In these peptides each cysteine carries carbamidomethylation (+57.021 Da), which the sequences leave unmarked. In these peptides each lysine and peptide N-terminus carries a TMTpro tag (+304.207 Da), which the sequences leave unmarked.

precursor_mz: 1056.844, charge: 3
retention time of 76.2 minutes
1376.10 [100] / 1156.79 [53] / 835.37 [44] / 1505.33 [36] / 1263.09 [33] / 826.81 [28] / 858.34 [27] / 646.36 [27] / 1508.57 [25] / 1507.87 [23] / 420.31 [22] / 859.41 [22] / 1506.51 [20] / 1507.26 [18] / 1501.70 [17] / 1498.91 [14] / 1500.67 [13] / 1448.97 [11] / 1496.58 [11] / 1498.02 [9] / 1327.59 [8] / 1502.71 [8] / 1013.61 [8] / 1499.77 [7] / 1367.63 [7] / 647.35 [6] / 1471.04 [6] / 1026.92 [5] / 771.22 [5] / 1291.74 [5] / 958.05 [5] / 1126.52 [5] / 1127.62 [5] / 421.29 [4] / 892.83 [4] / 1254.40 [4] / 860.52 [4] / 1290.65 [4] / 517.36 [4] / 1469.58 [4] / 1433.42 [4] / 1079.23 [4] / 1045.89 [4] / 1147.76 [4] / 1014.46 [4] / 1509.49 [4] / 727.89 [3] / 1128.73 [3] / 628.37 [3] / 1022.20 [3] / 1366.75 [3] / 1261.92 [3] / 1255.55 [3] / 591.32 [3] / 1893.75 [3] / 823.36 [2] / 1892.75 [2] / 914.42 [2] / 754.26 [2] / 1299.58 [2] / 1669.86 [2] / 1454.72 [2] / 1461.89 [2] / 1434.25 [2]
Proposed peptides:
1. N[+0.9840]GNYCVLQMDQSYKPDENEVR - 95%
Matched intensity: 28%
Cleavages seen: 12 of 20
Protein's organism: Homo sapiens
Measured neutral mass: 3167.510 Da
Order taken from the database: G2-N3, V6-L7, M9-D10, S12-Y13, K14-D16, N18-V20
Peak labels: 420.31 is b_1, 421.29 is b_1 isotope, 517.36 is y_4, 591.32 is b_3, 628.37 is y_5-H2O, 646.36 is y_5, 647.35 is y_5 isotope, 754.26 is b_4, 771.22 is y_10++, 835.37 is y_11++, 858.34 is y_7 or b_12++, 914.42 is b_5, 958.05 is y_13++, 1013.61 is b_6 or y_14-NH3++, 1022.20 is y_14++, 1126.52 is b_7, 1290.65 is y_8, 1367.63 is b_9-H2O, 1498.02 is b_20++, 1500.67 is b_10

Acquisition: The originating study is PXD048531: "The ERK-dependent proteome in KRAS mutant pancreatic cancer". Organism of origin: Homo sapiens. Recorded for this sample: material: cultured cells; health: pancreatic ductal adenocarcinoma (KRAS mutant); extract: total peptides (global proteome); multiplexed conditions: SCH772984 1 uM vs vehicle (DMSO), 1 h and 24 h; fraction: 16. The peptides come from proteins digested with trypsin. Fragmentation was carried out by CID, with Orbitrap Fusion Lumos as the instrument. Low-resolution MS/MS; allow 0.5 m/z on fragment masses.